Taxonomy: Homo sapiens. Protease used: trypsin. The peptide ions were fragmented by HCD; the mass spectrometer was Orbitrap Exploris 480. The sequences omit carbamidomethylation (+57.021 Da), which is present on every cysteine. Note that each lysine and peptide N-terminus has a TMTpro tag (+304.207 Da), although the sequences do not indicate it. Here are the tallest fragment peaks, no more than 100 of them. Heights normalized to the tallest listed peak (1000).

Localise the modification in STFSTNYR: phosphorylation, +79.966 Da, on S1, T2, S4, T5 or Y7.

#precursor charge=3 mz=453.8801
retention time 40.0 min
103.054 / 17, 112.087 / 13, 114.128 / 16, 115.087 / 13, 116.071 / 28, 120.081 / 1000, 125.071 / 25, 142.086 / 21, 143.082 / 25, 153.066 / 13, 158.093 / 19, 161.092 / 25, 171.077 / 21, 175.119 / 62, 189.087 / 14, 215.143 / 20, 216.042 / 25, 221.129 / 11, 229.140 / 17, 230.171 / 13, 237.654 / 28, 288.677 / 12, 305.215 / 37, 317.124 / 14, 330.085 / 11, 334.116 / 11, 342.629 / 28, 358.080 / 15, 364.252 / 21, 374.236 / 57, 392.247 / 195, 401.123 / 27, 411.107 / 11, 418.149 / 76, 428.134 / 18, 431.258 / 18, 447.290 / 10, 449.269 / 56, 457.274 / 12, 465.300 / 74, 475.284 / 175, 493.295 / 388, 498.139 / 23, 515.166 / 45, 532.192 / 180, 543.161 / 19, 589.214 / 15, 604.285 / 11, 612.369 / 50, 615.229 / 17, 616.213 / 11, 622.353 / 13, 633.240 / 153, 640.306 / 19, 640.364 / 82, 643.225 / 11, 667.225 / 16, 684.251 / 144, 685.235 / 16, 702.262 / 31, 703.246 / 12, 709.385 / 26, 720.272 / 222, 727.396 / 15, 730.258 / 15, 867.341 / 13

Y7 is the modified position, so the peptide reads STFSTNY[Phospho]R. The assignment to Y7 agrees with y2 at 418.149 and y3 at 532.192, while the assignment to T5 does not. The site that agrees with y2 at 418.149, y3 at 532.192 and y4 at 633.240 is Y7 and not S4. Ion(s) b2 at 493.295, y3 at 532.192 and y5 at 720.272: match for Y7, no match for T2.

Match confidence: confident, 99%
Fragment matches:
| m/z | ion |
|---|---|
| 112.087 | imm. R-NH3 |
| 120.081 | imm. F |
| 158.093 | y1-NH3 |
| 161.092 | int. ST-CO |
| 171.077 | int. ST-H2O |
| 175.119 | y1 |
| 189.087 | int. ST |
| 216.042 | imm. Y(ph) |
| 305.215 | tag ion |
| 317.124 | y4²⁺ |
| 330.085 | int. NY[Phospho]-CO |
| 358.080 | int. NY[Phospho] |
| 364.252 | a1 |
| 392.247 | b1 |
| 401.123 | y2-NH3 |
| 418.149 | y2 |
| 465.300 | a2 |
| 475.284 | b2-H2O |
| 493.295 | b2 |
| 515.166 | y3-NH3 |
| 532.192 | y3 |
| 612.369 | a3 |
| 615.229 | y4-H2O |
| 616.213 | y4-NH3 |
| 622.353 | b3-H2O |
| 633.240 | y4 |
| 640.364 | b3 |
| 702.262 | y5-H2O |
| 703.246 | y5-NH3 |
| 709.385 | b4-H2O |
| 720.272 | y5 |
| 727.396 | b4 |
| 867.341 | y6 |